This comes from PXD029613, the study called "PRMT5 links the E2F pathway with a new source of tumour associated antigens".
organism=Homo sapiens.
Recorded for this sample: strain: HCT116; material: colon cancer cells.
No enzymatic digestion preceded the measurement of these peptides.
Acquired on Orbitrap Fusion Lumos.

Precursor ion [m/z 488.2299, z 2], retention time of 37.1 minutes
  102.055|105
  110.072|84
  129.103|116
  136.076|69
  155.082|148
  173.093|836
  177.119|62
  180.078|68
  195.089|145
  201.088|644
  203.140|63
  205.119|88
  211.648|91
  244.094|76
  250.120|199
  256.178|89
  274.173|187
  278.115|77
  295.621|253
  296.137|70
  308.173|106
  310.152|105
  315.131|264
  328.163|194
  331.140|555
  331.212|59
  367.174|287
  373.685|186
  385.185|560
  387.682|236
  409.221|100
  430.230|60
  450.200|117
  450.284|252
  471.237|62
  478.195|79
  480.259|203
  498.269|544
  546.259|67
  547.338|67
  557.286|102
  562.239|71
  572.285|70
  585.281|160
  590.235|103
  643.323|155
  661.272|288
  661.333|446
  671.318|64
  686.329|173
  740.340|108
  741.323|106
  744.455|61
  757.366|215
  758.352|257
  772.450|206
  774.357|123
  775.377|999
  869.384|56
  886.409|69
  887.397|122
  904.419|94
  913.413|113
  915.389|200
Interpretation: AENYLGHTA
Probability correct: 99%
Other contenders: none in contention
Chemical formula: C42H62N12O15; Explained intensity: 61%; Cleavages seen: 7 of 8; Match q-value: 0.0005; Source protein: Stress-70 protein, mitochondrial (HSPA9, P38646); Location: 178-186; Taxon: Homo sapiens; Measured neutral mass: 974.445 Da
Fragment ions: 102.055 immonium E, 110.072 immonium H, 136.076 immonium Y, 173.093 a2, 195.089 internal GH, 201.088 b2, 244.094 internal EN, 250.120 internal NY-CO, 278.115 internal NY, 296.137 internal GHT, 308.173 internal LGH, 310.152 y3-H2O, 315.131 b3, 328.163 y3, 367.174 y4-H2O, 385.185 y4, 409.221 internal LGHT, 450.200 a4, 471.237 internal YLGH, 478.195 b4, 480.259 y5-H2O, 498.269 y5, 643.323 y6-H2O, 661.333 y6, 757.366 y7-H2O, 758.352 y7-NH3, 775.377 y7, 869.384 b8-NH3, 886.409 b8, 887.397 y8-NH3, 904.419 y8
Likely co-fragmented peptide: RVPPPPQSV (2+), giving 205.119 y2, 256.178 b2, 430.230 y4, 450.284 b4, 547.338 b5, 772.450 b7